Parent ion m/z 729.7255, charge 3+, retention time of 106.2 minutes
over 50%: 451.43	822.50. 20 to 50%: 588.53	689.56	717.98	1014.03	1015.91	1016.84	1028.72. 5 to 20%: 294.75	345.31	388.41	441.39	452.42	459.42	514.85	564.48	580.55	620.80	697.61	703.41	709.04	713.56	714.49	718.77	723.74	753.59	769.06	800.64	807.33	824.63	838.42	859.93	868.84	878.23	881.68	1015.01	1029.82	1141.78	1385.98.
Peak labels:
  345.31 y3^2+
  441.39 b6^2+
  451.43 y1
  452.42 y1 isotope
  459.42 y5^2+
  514.85 b7^2+
  580.55 y7^2+
  588.53 y2
  689.56 y3
  709.04 y10-18^2+
  717.98 y10^2+
  753.59 b4
  800.64 b12^2+
  824.63 b5
  881.68 b6
  1028.72 b7
  1141.78 b8
  1385.98 b10
Top hit: (tmtpro)-GEFDAGFIEDLTHK(tmtpro) (prob. 0.99)
PTMs: a TMTpro tag on the N-terminus and a TMTpro tag on K14
Precursor mass error: +1.9 ppm
Backbone bonds with an ion: 10 of 13
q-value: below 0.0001
Protein match: Centrosomal protein CCDC61 (CCDC61, Q9Y6R9)
Location: 44-57
Species: Homo sapiens
Stretches of unproven order: G1-D4

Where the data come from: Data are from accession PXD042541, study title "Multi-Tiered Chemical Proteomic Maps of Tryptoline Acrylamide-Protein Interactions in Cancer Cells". The analysed material came from Homo sapiens. The sample: strain: Ramos; material: cells. Enzyme: trypsin. The data were collected using CID fragmentation. Fragments were measured at unit resolution, so match them within 0.5 m/z.